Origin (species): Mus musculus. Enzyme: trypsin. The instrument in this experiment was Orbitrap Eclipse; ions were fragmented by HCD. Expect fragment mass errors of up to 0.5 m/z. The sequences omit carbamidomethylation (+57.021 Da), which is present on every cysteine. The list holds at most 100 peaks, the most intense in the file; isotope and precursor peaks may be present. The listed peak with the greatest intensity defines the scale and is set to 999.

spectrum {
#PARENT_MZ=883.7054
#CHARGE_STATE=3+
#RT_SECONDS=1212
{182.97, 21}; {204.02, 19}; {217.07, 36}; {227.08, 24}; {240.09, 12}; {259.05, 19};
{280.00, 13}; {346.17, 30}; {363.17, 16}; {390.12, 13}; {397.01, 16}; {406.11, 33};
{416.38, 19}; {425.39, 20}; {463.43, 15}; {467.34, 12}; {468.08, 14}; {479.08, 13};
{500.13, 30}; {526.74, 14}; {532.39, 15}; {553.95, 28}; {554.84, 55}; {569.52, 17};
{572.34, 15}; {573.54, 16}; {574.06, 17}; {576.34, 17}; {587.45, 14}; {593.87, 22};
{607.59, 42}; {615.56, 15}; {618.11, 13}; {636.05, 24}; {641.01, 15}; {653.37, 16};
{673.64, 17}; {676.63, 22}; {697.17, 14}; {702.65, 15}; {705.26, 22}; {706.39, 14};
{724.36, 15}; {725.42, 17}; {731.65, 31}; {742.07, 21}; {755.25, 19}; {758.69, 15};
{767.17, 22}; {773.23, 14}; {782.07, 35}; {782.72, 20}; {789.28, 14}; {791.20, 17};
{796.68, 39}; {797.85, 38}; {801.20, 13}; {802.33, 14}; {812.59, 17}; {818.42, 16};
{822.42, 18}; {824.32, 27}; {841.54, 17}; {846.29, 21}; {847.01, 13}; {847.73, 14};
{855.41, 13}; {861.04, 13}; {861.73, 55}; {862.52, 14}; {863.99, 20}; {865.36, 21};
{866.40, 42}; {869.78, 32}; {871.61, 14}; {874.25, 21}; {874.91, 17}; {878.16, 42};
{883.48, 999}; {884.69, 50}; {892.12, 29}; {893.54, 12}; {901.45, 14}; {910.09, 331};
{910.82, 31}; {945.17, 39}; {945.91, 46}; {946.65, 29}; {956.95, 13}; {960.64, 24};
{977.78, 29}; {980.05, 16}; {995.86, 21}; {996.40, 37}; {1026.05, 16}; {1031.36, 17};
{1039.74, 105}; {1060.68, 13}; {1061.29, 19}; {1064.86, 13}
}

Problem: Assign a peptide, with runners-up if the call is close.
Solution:
  EPSEESTAPSATSEEHSSTPSDGSSR	99%

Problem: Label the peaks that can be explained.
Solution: 910.09 y18++, 1039.74 y21++, 861.73 y17++, 945.91 y19++, 996.40 y20++, 406.11 y4, 869.78 b17-H2O++, 731.65 y14++, 227.08 b2, 705.26 y7, 572.34 b5, 893.54 y9

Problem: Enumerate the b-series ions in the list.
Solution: b2 and b5.

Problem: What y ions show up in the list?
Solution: y4, y7, y9, y14, y17, y18, y19, y20 and y21.

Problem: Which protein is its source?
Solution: Golgin subfamily A member 5 (Golga5, Q9QYE6), residues 193 to 218.

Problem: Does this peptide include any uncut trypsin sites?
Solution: The peptide contains none.